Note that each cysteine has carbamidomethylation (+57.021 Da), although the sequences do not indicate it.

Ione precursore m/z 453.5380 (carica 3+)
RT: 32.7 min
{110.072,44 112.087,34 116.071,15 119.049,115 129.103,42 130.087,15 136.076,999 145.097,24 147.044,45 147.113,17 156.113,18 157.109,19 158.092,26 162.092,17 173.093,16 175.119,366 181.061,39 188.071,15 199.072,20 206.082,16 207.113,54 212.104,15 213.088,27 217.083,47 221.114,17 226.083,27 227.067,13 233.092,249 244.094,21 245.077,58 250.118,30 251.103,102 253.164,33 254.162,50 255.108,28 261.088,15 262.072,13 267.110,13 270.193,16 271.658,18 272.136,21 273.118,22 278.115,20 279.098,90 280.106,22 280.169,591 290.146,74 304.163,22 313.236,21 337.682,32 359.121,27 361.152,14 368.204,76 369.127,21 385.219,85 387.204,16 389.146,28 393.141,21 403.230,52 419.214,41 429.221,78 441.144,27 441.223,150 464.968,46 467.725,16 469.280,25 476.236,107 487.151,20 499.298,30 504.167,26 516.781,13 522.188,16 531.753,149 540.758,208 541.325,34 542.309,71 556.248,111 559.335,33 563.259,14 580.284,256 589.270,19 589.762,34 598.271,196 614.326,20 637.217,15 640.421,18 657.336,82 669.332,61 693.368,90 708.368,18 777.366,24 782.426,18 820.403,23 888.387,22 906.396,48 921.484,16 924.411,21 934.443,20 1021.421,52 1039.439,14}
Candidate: YDQ(+0.98)NYDIRDR, probability 0.95
Modified residues: deamidation on Q3 | Molecular formula: C57H83N17O22 | Observed mass: 1357.592 Da
Labelled peaks:
112.09: imm. R-NH3
136.08: imm. Y
157.11: y1-H2O
158.09: y1-NH3
175.12: y1
217.08: internal DQ(+0.98)-CO
244.09: internal Q(+0.98)N
245.08: internal DQ(+0.98)
250.12: internal NY-CO
251.10: a2
261.09: b2-H2O
270.19: internal IR
271.66: y4-NH3++
272.14: y2-H2O
273.12: y2-NH3
278.12: internal NY
279.10: b2
280.17: y4++
290.15: y2
337.68: y5++
359.12: internal DQ(+0.98)N
385.22: internal DIR
393.14: internal NYD
419.21: y6++
429.22: y3-NH3
467.73: y7-NH3++
476.24: y7++
522.19: b4
531.75: y8-H2O++
540.76: y8++
541.33: y4-H2O
542.31: y4-NH3
559.34: y4
589.27: y9-H2O++
589.76: y9-NH3++
598.27: y9++
657.34: y5-NH3
820.40: y6-NH3
934.44: y7-NH3

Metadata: The material is from Homo sapiens. The peptides result from digestion with trypsin. Frag. method: HCD.